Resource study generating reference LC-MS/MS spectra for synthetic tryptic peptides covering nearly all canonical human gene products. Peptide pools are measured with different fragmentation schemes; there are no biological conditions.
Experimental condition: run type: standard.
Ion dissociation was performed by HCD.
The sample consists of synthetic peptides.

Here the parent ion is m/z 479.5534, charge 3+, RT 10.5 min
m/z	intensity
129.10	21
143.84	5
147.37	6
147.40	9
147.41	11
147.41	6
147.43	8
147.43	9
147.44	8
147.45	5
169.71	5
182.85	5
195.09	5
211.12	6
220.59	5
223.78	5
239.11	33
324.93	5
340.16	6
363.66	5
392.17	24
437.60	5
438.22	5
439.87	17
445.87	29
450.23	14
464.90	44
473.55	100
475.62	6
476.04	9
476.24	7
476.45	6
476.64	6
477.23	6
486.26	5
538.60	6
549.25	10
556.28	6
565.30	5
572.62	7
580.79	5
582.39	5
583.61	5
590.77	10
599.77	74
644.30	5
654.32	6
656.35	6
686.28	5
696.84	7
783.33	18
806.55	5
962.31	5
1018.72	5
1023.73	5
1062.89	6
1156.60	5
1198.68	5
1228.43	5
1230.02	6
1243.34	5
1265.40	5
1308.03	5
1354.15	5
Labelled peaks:
y5: 686.28
y6 +P: 783.33
y6²⁺: 392.17
y9²⁺ +GEK: 549.25
y10²⁺ +T: 599.77
y11³⁺ +H: 445.87
b2 +TH: 239.11
b3 +T: 340.16
b6 +GEK: 654.32
y1-H2O: 129.10
y10-H2O²⁺: 590.77
a2: 211.12
p-H2O³⁺: 473.55
Candidate peptides: {"THTGEKPYEC(cam)SK": "90%"}
Formula: C60H93N17O22S; Bond coverage: 5 of 11; Precursor neutral mass: 1435.638 Da; Order taken from the database: G4-K6, Y8-K12